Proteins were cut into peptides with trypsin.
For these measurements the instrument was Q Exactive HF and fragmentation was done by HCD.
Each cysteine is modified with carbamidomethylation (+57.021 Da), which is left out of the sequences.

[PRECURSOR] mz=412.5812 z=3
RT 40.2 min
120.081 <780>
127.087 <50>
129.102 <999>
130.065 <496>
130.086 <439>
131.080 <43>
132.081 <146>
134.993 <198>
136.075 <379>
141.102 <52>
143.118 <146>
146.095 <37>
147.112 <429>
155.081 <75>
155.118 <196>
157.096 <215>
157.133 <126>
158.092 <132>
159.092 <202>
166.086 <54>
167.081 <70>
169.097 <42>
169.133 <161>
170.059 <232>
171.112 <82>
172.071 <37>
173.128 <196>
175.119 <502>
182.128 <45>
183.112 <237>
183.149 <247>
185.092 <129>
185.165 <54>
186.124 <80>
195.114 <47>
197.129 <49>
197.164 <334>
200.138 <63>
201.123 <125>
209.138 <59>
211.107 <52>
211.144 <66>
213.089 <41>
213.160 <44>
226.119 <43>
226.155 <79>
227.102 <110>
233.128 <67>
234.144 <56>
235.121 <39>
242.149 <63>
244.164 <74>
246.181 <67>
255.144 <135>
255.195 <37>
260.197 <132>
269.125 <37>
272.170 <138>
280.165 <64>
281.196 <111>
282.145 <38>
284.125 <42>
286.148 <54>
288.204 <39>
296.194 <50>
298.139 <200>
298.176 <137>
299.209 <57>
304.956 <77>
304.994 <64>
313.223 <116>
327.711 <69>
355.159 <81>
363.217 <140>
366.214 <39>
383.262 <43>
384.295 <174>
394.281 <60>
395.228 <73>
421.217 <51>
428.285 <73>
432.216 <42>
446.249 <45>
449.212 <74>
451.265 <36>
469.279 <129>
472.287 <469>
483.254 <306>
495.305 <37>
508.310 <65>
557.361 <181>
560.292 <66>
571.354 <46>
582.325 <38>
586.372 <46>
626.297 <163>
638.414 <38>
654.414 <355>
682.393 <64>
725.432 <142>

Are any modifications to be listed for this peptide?
No reportable modification.

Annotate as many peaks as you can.
129.102 y1-H2O; 130.086 y1-NH3; 147.112 y1; 169.097 b2-NH3; 186.124 b2; 233.128 b5-H2O++; 260.197 y2; 327.711 y6++; 483.254 b5; 557.361 y5; 582.325 b6; 654.414 y6

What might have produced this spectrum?
KGPEAVPPSLLK
Conf.: secure